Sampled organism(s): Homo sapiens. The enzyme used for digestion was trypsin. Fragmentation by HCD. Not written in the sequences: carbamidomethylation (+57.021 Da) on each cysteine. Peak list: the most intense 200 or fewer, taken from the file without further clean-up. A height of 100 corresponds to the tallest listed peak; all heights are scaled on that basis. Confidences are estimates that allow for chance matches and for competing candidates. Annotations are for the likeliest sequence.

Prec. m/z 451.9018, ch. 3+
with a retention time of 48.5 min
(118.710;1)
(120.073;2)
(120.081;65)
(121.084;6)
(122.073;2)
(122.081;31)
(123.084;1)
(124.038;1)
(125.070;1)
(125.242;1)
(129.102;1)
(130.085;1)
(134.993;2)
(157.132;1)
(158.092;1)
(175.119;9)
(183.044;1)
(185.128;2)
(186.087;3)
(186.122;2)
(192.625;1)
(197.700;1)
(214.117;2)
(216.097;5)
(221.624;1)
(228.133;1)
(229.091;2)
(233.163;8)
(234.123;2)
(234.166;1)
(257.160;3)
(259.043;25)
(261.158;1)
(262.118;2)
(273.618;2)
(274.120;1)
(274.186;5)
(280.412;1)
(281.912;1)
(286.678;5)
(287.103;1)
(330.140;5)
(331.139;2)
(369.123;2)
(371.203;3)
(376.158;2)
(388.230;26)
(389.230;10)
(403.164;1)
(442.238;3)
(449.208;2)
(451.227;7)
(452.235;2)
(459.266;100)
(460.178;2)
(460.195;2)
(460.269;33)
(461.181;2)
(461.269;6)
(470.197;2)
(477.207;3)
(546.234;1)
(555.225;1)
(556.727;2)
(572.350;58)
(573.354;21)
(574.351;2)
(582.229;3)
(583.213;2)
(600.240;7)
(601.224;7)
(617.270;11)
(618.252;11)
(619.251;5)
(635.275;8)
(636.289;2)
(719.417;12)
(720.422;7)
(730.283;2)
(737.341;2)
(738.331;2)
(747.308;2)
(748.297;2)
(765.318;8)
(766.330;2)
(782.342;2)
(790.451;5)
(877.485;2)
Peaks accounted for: F immonium (120.081) | F immonium iso1 (121.084) | internal LA-CO (157.132) | y_1-NH3 (158.092) | y_1 (175.119) | internal LA (185.128) | internal AN (186.087) | internal NV-CO (186.122) | internal NV (214.117) | b_2 (216.097) | y_4-NH3^2 (221.624) | internal NN (229.091) | internal FL-CO (233.163) | internal NF-CO (234.123) | internal FL-CO iso1 (234.166) | y_2-NH3 (257.160) | internal FL (261.158) | internal NF (262.118) | y_2 (274.186) | y_5^2 (286.678) | b_3 (330.140) | y_3-NH3 (371.203) | internal NNF (376.158) | y_3 (388.230) | y_3 iso1 (389.230) | y_4-NH3 (442.238) | y_4 (459.266) | b_4-NH3 (460.178) | y_4 iso1 (460.269) | y_4 iso2 (461.269) | b_4 (477.207) | b_5-H2O (546.234) | y_5 (572.350) | y_5 iso1 (573.354) | b_6-H2O (617.270) | b_6-NH3 (618.252) | b_6-NH3 iso1 (619.251) | b_6 (635.275) | y_6 (719.417) | y_6 iso1 (720.422) | b_7-NH3 (765.318) | b_7 (782.342) | y_7 (790.451) | y_8 (877.485)
Match: TNNFSAFLANVR
P(correct): 99%
Could also be: none
PTMs: none; Chemical formula: C60H92N18O18; Mass error: -0.1 ppm; Matched intensity: 77%; Neutral mass: 1352.684 Da; Residues the ladder does not order: T1-N2